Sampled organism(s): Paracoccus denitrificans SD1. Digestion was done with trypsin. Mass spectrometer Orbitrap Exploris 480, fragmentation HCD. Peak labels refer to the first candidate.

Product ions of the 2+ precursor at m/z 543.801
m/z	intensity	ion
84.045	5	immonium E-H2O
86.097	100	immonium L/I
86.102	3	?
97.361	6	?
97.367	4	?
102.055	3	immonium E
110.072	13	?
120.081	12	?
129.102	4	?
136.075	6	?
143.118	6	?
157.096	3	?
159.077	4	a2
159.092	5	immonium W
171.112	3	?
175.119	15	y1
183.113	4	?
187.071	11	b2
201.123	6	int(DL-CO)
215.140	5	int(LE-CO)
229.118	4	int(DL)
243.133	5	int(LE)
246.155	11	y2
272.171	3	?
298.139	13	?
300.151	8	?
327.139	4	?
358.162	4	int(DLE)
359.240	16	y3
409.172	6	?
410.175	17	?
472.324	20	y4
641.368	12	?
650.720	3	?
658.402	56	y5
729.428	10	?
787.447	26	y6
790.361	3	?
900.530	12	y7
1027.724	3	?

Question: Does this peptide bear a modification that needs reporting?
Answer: No.

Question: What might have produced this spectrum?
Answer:
  ADLEWLIAR, confident

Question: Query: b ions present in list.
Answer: b2.

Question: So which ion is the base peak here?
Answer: m/z 86.097 is identified as immonium L/I, representing the immonium ion of leucine or isoleucine.

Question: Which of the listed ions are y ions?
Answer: y1, y2, y3, y4, y5, y6 and y7.